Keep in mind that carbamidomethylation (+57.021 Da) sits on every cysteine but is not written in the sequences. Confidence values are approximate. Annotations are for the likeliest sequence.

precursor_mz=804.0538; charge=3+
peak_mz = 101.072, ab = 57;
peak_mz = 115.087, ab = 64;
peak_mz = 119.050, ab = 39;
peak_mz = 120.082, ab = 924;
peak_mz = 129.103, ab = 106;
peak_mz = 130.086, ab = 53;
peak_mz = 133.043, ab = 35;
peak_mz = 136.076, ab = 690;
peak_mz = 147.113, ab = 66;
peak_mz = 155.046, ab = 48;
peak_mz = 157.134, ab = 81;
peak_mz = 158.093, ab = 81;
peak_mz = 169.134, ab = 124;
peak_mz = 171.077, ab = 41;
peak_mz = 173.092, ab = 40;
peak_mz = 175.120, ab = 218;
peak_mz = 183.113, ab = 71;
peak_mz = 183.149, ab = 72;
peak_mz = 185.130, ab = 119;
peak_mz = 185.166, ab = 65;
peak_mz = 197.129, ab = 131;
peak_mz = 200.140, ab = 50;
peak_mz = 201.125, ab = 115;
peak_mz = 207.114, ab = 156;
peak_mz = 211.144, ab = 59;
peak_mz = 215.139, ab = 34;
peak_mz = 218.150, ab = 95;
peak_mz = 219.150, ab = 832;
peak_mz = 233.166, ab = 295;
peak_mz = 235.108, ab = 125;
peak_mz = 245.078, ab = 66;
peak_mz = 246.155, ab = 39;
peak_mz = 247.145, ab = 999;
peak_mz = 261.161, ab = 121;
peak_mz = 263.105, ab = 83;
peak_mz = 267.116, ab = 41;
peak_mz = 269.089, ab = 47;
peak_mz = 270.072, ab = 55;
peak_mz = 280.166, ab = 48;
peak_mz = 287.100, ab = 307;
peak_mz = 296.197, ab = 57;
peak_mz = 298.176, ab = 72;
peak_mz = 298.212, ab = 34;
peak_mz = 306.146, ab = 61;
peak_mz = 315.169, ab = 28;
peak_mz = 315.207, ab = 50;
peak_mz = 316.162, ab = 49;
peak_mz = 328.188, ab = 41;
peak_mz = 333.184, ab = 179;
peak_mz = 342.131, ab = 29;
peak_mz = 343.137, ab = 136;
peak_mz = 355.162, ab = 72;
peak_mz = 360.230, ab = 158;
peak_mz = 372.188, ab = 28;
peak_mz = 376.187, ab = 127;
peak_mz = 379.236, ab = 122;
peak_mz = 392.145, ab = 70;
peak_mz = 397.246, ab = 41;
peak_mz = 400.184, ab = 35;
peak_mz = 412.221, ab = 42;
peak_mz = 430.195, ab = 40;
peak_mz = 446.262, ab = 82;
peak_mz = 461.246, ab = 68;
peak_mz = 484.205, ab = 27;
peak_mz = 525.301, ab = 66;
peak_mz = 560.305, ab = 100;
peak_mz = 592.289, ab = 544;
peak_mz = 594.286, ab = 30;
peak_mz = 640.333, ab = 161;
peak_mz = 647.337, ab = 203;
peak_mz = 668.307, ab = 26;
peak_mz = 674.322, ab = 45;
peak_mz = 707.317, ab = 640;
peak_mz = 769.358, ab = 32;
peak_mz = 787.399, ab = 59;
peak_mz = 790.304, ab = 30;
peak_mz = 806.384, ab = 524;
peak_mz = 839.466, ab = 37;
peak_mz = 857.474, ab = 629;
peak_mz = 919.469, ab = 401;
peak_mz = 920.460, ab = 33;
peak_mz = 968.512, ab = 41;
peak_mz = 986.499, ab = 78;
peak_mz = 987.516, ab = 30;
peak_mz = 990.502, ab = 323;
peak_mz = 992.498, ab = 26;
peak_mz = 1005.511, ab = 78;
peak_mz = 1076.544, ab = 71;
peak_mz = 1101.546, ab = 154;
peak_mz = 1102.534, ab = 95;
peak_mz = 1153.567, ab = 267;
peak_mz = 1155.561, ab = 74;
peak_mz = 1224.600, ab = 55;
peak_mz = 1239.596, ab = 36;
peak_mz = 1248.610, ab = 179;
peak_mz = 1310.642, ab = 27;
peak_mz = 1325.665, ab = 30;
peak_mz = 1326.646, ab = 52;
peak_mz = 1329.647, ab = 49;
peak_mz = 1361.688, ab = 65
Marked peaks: imm(Y) (136.08), y_6 (707.32), y_5 (592.29), y_7 (806.38), y_8 (919.47), y_9 (990.50), b_3 (287.10), y_10 (1153.57), y_1 (175.12), y_3 (333.18), y_1-NH3 (158.09), internal TPV (298.18), y_4 (461.25), internal AYA (306.15), imm(Q) (101.07), internal PVV (296.20), b_3-NH3 (270.07), y_11 (1224.60), y_3-NH3 (316.16), internal TPV-H2O (280.17), b_2-NH3 (155.05), b_3-H2O (269.09), internal TPVV (397.25), internal LVD (328.19), y_2 (246.16), imm(C(cam)) (133.04), b_4 (400.18), b_7 (790.30), y_12 (1325.67), a_4 (372.19)
Candidate sequences:
- GNDIECTPVVTAYALVDMQSAR (0.99)
PTMs: only the fixed ones
Mass error: +3.8 ppm
Bond coverage: 15 of 21

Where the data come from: Recorded for this sample: material: cell pellet. Protease used: trypsin. Mass spectrometer used: Q Exactive.